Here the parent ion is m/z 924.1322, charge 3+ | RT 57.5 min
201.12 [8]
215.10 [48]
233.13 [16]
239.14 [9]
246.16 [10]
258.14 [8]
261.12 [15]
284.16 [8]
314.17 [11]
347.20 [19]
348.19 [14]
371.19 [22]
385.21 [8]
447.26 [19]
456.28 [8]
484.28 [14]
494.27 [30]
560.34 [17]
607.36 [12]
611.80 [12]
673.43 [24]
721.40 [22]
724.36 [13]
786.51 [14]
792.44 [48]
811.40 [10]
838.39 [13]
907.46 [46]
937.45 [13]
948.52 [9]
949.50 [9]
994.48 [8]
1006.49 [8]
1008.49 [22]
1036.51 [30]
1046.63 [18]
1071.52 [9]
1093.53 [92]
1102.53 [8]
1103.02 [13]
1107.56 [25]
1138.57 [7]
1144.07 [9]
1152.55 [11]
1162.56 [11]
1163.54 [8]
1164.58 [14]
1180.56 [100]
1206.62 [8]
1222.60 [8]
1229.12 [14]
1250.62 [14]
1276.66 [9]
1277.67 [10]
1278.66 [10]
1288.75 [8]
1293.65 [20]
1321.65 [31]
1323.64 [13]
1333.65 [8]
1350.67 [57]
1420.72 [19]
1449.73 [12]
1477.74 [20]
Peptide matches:
1. DVVGLVNDHGPFAVGLSGEDANLFTAR 99%
Calculated monoisotopic mass: 2769.3722 Da | Share of listed intensity explained: 64% | Cleavages seen: 19 of 26 | Species: Frankia alni
Peaks accounted for:
ion	m/z
internal LS	201.12
b2	215.10
y2	246.16
internal GLS	258.14
b3	314.17
y3	347.20
b4	371.19
a5	456.28
b5	484.28
y4	494.27
y5	607.36
y6	721.40
y7	792.44
y8	907.46
b10	1006.49
y9	1036.51
y10	1093.53
y11-H2O	1162.56
y11-NH3	1163.54
y11	1180.56
y24++	1229.12
b12	1250.62
y25++	1278.66
y12	1293.65
b13	1321.65
y13-NH3	1333.65
y13	1350.67
b14	1420.72
y14	1449.73
b15	1477.74

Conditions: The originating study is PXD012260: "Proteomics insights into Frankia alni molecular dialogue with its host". Organism: Frankia alni ACN14a. Sample conditions: strain: ACN14a. The protein sample was treated with trypsin for digestion. Spectra from Q Exactive.